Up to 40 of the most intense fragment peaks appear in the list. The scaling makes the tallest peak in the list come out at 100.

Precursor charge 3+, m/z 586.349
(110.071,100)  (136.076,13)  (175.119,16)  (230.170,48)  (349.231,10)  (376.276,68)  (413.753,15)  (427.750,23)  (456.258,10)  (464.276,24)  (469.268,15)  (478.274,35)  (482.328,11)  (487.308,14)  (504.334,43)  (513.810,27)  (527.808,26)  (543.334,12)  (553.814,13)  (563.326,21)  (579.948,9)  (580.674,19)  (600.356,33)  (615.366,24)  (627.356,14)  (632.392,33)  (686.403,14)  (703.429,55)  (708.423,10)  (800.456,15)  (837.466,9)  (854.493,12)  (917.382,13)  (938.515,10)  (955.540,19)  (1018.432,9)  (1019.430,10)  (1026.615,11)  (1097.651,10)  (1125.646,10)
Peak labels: 376.276 (y1 +K(tmt)), 504.334 (y2 +Q), 632.392 (y3 +Q), 703.429 (y4 +A), 854.493 (b5), 427.750 (b5²⁺), 955.540 (b6 +T), 478.274 (b6²⁺), 527.808 (b7²⁺ +V), 1125.646 (b8 +A), 563.326 (b8²⁺), 627.356 (b9²⁺ +Q), 487.308 (y2-NH3), 615.366 (y3-NH3), 686.403 (y4-NH3), 482.328 (b2-NH3), 708.423 (b4-NH3), 837.466 (b5-NH3), 938.515 (b6-NH3), 469.268 (b6-H2O²⁺), 1097.651 (a8), 580.674 (precursor-NH3³⁺), 230.170 (cleaved tag)
Sequence: (tmt)-RLPEETVAQQK(tmt)
Match confidence: high, 99%
Calculated monoisotopic mass: 1756.0249 Da
Share of listed intensity explained: 61%
Bond coverage: 6 of 10
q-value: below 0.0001
Protein match: Ladinin-1 (Lad1, P57016)
Residues: 170-180
Protein's organism: Mus musculus
Order not fixed by the main ion series: R1-E5

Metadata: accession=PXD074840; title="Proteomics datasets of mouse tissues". The material is from Mus musculus. The sample: strain: C57BL/6N; sex: male and female mixed in TMT set. The digesting enzyme was trypsin. MS instrument: Orbitrap Exploris 240 | fragmentation: HCD.